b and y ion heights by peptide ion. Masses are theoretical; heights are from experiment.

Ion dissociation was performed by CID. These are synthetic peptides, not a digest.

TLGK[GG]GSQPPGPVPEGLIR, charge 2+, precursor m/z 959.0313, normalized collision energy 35
m=458.309;h=6.0 y4
m=514.298;h=5.0 b4
m=519.272;h=1.0 b10^2
m=566.330;h=3.0 y11^2
m=567.799;h=3.0 b11^2
m=571.320;h=2.0 b5
m=587.351;h=2.0 y5
m=630.359;h=1.0 y12^2
m=658.352;h=3.0 b6
m=665.859;h=2.0 b13^2
m=673.875;h=2.0 y13^2
m=684.404;h=35.0 y6
m=730.381;h=2.0 b14^2
m=758.891;h=1.0 b15^2
m=783.472;h=2.0 y7
m=786.410;h=43.0 b7
m=815.433;h=2.0 b16^2
m=823.455;h=3.0 y15^2
m=851.965;h=20.0 y16^2
m=871.975;h=1.0 b17^2
m=880.525;h=7.0 y8
m=883.463;h=7.0 b8
m=908.507;h=3.0 y17^2
m=937.547;h=11.0 y9
m=980.516;h=2.0 b9
m=1034.599;h=11.0 y10
m=1037.537;h=4.0 b10
m=1131.652;h=100.0 y11
m=1134.590;h=2.0 b11
m=1233.659;h=21.0 b12
m=1259.711;h=5.0 y12
m=1330.711;h=7.0 b13
m=1346.743;h=3.0 y13
m=1403.764;h=10.0 y14
m=1459.754;h=3.0 b14
m=1742.944;h=5.0 b17

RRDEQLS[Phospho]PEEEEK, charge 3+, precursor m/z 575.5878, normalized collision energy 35
m=214.622;h=19.0 b3^2
m=276.155;h=38.0 y2
m=279.143;h=13.0 b4^2
m=313.210;h=2.0 b2
m=332.145;h=2.0 y5^2
m=343.172;h=16.0 b5^2
m=380.672;h=7.0 y6^2
m=399.714;h=23.0 b6^2
m=405.198;h=11.0 y3
m=428.236;h=7.0 b3
m=464.171;h=2.0 y7^2
m=483.214;h=13.0 b7^2
m=520.713;h=15.0 y8^2
m=531.740;h=9.0 b8^2
m=534.241;h=16.0 y4
m=557.279;h=73.0 b4
m=596.261;h=11.0 b9^2
m=649.263;h=4.0 y10^2
m=660.783;h=20.0 b10^2
m=663.283;h=3.0 y5
m=685.338;h=10.0 b5
m=725.304;h=95.0 b11^2
m=760.336;h=100.0 y6
m=784.827;h=6.0 y12^2
m=789.825;h=39.0 b12^2
m=798.422;h=7.0 b6
m=927.334;h=3.0 y7
m=965.420;h=3.0 b7
m=1040.418;h=2.0 y8
m=1412.547;h=1.0 y11

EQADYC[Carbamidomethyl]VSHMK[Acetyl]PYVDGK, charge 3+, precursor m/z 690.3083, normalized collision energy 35
m=204.134;h=1.0 y2
m=258.108;h=4.0 b2
m=319.161;h=2.0 y3
m=329.146;h=3.0 b3
m=339.676;h=6.0 y6^2
m=418.230;h=3.0 y4
m=424.729;h=2.0 y7^2
m=444.173;h=3.0 b4
m=490.250;h=12.0 y8^2
m=545.717;h=3.0 b9^2
m=558.779;h=11.0 y9^2
m=581.293;h=6.0 y5
m=602.295;h=39.0 y10^2
m=607.236;h=4.0 b5
m=611.237;h=13.0 b10^2
m=651.829;h=39.0 y11^2
m=678.346;h=100.0 y6
m=731.844;h=74.0 y12^2
m=744.816;h=3.0 b12^2
m=767.266;h=3.0 b6
m=813.376;h=51.0 y13^2
m=826.348;h=4.0 b13^2
m=848.451;h=7.0 y7
m=866.335;h=3.0 b7
m=870.890;h=62.0 y14^2
m=906.408;h=70.0 y15^2
m=933.395;h=15.0 b15^2
m=953.367;h=1.0 b8
m=961.906;h=3.0 b16^2
m=970.438;h=1.0 y16^2
m=979.492;h=3.0 y8
m=1203.583;h=4.0 y10
m=1221.466;h=8.0 b10

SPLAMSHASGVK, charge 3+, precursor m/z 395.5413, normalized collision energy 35
m=147.113;h=3.2 y1
m=185.092;h=19.1 b2
m=298.176;h=9.5 b3
m=299.669;h=6.4 y6^2
m=343.185;h=7.9 y7^2
m=362.676;h=6.4 b7^2
m=369.213;h=6.4 b4
m=390.235;h=3.2 y4
m=408.705;h=23.8 y8^2
m=444.224;h=68.3 y9^2
m=461.272;h=12.7 y5
m=470.221;h=1.6 b10^2
m=500.766;h=100.0 y10^2
m=519.755;h=1.6 b11^2
m=549.292;h=20.6 y11^2
m=598.331;h=3.2 y6
m=685.363;h=6.4 y7
m=816.403;h=3.2 y8

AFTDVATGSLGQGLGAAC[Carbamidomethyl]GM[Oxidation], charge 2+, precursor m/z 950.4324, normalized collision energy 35
m=320.160;h=3.0 b3
m=383.105;h=37.0 y3
m=435.187;h=7.0 b4
m=454.142;h=32.0 y4
m=525.180;h=12.0 y5
m=534.256;h=29.0 b5
m=582.201;h=74.0 y6
m=605.293;h=34.0 b6
m=695.285;h=14.0 y7
m=706.341;h=26.0 b7
m=752.307;h=93.0 y8
m=763.362;h=15.0 b8
m=850.394;h=33.0 b9
m=880.365;h=22.0 y9
m=937.387;h=100.0 y10
m=963.478;h=15.0 b10
m=1020.500;h=12.0 b11
m=1050.471;h=55.0 y11
m=1137.503;h=25.0 y12
m=1148.558;h=56.0 b12
m=1194.524;h=58.0 y13
m=1205.580;h=10.0 b13
m=1295.572;h=77.0 y14
m=1318.664;h=60.0 b14
m=1366.609;h=55.0 y15
m=1375.685;h=12.0 b15
m=1446.722;h=27.0 b16
m=1465.677;h=5.0 y16
m=1517.759;h=34.0 b17
m=1580.704;h=3.0 y17
m=1677.790;h=13.0 b18
m=1734.812;h=3.0 b19

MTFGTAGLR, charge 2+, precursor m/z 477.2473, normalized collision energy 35
m=175.119;h=3.0 y1
m=233.095;h=30.0 b2
m=288.203;h=2.0 y2
m=345.224;h=13.0 y3
m=361.203;h=14.0 y7^2
m=380.164;h=4.0 b3
m=411.727;h=5.0 y8^2
m=416.262;h=12.0 y4
m=437.185;h=5.0 b4
m=517.309;h=10.0 y5
m=538.233;h=4.0 b5
m=574.331;h=32.0 y6
m=609.270;h=5.0 b6
m=666.292;h=2.0 b7
m=721.399;h=100.0 y7
m=779.376;h=4.0 b8
m=822.447;h=16.0 y8

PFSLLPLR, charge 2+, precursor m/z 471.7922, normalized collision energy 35
m=175.119;h=2.0 y1
m=245.128;h=32.0 b2
m=332.160;h=19.0 b3
m=385.256;h=37.0 y3
m=423.266;h=2.0 y7^2
m=445.245;h=14.0 b4
m=498.340;h=33.0 y4
m=558.329;h=20.0 b5
m=611.424;h=19.0 y5
m=655.381;h=1.0 b6
m=698.456;h=100.0 y6
m=845.524;h=12.0 y7

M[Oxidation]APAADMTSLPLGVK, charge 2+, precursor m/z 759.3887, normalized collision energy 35
m=303.203;h=1.0 y3
m=357.231;h=1.0 y7^2
m=387.170;h=2.0 b4
m=458.207;h=4.0 b5
m=513.340;h=19.0 y5
m=573.234;h=3.0 b6
m=626.424;h=5.0 y6
m=650.352;h=100.0 y13^2
m=704.274;h=4.0 b7
m=713.456;h=8.0 y7
m=805.322;h=3.0 b8
m=814.503;h=7.0 y8
m=892.354;h=2.0 b9
m=945.544;h=9.0 y9
m=1005.438;h=8.0 b10
m=1060.571;h=13.0 y10
m=1131.608;h=7.0 y11
m=1202.645;h=2.0 y12
m=1215.575;h=1.0 b12
m=1299.698;h=23.0 y13
m=1371.665;h=3.0 b14

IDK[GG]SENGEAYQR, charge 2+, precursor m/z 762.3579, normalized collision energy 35
m=303.178;h=13.0 y2
m=466.241;h=31.0 y3
m=471.256;h=27.0 b3
m=537.278;h=48.0 y4
m=558.288;h=10.0 b4
m=611.273;h=1.0 b10^2
m=648.302;h=100.0 y10^2
m=666.321;h=11.0 y5
m=687.331;h=12.0 b5
m=705.816;h=61.0 y11^2
m=723.342;h=48.0 y6
m=801.374;h=12.0 b6
m=837.385;h=38.0 y7
m=858.395;h=3.0 b7
m=966.428;h=29.0 y8
m=987.438;h=13.0 b8
m=1053.460;h=62.0 y9
m=1058.475;h=12.0 b9
m=1221.538;h=9.0 b10
m=1295.597;h=2.0 y10
m=1349.597;h=8.0 b11

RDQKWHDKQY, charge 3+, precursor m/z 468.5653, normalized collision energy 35
m=182.081;h=25.0 y1
m=264.648;h=1.8 b4^2
m=272.135;h=78.6 b2
m=310.140;h=8.9 y2
m=345.664;h=17.9 y5^2
m=357.688;h=17.9 b5^2
m=400.194;h=5.4 b3
m=426.217;h=64.3 b6^2
m=438.235;h=28.6 y3
m=438.704;h=41.1 y6^2
m=483.731;h=35.7 b7^2
m=502.751;h=3.6 y7^2
m=528.289;h=42.8 b4
m=547.778;h=100.0 b8^2
m=553.262;h=19.6 y4
m=566.780;h=37.5 y8^2
m=611.807;h=67.9 b9^2
m=690.321;h=25.0 y5
m=714.368;h=3.6 b5
m=876.400;h=3.6 y6
m=966.454;h=3.6 b7

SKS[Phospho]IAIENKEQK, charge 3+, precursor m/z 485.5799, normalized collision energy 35
m=147.113;h=4.0 y1
m=216.134;h=51.0 b2
m=266.658;h=11.0 y4^2
m=275.171;h=35.0 y2
m=284.131;h=2.0 b5^2
m=323.680;h=92.0 y5^2
m=340.673;h=3.0 b6^2
m=383.133;h=5.0 b3
m=388.201;h=17.0 y6^2
m=404.214;h=12.0 y3
m=405.194;h=9.0 b7^2
m=444.743;h=34.0 y7^2
m=462.215;h=8.0 b8^2
m=480.261;h=33.0 y8^2
m=496.217;h=4.0 b4
m=526.263;h=6.0 b9^2
m=532.309;h=27.0 y4
m=536.803;h=81.0 y9^2
m=567.254;h=19.0 b5
m=590.784;h=70.0 b10^2
m=620.303;h=100.0 y10^2
m=646.352;h=36.0 y5
m=654.813;h=15.0 b11^2
m=680.338;h=11.0 b6
m=684.350;h=2.0 y11^2
m=775.394;h=27.0 y6
m=809.380;h=12.0 b7
m=888.479;h=8.0 y7
m=923.423;h=2.0 b8
m=1051.518;h=1.0 b9

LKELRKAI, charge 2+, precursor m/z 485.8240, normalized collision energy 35
m=203.139;h=3.0 y2
m=242.186;h=18.0 b2
m=244.171;h=3.0 y4^2
m=331.234;h=5.0 y3
m=365.235;h=3.0 y6^2
m=371.229;h=13.0 b3
m=384.758;h=21.0 b6^2
m=420.277;h=88.0 b7^2
m=429.282;h=73.0 y7^2
m=600.419;h=29.0 y5
m=640.414;h=5.0 b5
m=729.462;h=100.0 y6
m=768.509;h=9.0 b6
m=839.546;h=2.0 b7
m=857.557;h=4.0 y7

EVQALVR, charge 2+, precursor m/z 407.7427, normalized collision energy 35
m=175.119;h=44.0 y1
m=229.118;h=7.0 b2
m=274.187;h=100.0 y2
m=293.687;h=21.0 y5^2
m=343.221;h=4.0 y6^2
m=357.177;h=10.0 b3
m=387.271;h=34.0 y3
m=428.214;h=2.0 b4
m=458.309;h=45.0 y4
m=541.298;h=4.0 b5
m=586.367;h=21.0 y5
m=640.366;h=6.0 b6
m=685.436;h=14.0 y6